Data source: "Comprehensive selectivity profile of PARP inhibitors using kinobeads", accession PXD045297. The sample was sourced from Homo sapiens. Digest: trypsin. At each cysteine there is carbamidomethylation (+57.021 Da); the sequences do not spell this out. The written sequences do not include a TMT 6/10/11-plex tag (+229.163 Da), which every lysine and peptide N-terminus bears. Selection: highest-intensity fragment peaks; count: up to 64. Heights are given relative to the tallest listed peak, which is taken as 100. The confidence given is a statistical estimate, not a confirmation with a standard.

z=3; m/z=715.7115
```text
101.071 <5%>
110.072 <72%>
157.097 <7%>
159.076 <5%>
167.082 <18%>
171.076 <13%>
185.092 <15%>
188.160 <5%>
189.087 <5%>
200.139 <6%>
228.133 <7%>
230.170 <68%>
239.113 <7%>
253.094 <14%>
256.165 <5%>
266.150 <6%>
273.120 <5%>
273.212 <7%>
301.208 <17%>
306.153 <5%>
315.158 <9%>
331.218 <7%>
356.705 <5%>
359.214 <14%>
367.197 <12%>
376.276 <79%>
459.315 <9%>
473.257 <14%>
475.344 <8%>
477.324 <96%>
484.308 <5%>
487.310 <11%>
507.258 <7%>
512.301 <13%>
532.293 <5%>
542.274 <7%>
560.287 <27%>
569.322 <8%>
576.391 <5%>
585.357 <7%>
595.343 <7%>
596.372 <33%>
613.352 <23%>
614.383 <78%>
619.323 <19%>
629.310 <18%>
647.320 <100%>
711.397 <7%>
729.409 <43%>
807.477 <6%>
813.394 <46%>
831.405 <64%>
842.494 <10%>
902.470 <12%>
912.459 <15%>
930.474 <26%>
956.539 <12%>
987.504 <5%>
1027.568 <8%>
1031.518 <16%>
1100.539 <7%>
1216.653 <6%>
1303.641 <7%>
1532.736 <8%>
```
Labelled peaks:
* 376.276 = y1
* 477.324 = y2
* 614.383 = y3
* 729.409 = y4
* 842.494 = y5
* 956.539 = y6
* 1027.568 = y7
* 359.214 = b1
* 473.257 = b2
* 560.287 = b3
* 647.320 = b4
* 831.405 = b6
* 930.474 = b7
* 1031.518 = b8
* 1303.641 = b11
* 459.315 = y2-H2O
* 596.372 = y3-H2O
* 711.397 = y4-H2O
* 542.274 = b3-H2O
* 629.310 = b4-H2O
* 813.394 = b6-H2O
* 912.459 = b7-H2O
* 1100.539 = b9-H2O
* 331.218 = a1
* 532.293 = a3
* 619.323 = a4
* 157.097 = internal SP-CO
* 159.076 = internal SA
* 167.082 = internal SP-H2O
* 171.076 = internal TS-H2O
* 185.092 = internal SP
* 189.087 = internal TS
* 200.139 = internal NL-CO
* 228.133 = internal NL
* 239.113 = internal HT
* 253.094 = internal DH
* 273.120 = internal SAN
* 110.072 = H immonium
* 230.170 = whole tag
Proposed sequence: ENSSPSVTSANLDHTK (secure)
Theoretical neutral mass: 2144.1115 Da | Matched intensity: 83% | Bonds covered: 14 of 15 | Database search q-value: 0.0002 | From protein: Cyclin-K (CCNK, O75909) | Organism: Homo sapiens | Measured neutral mass: 2144.113 Da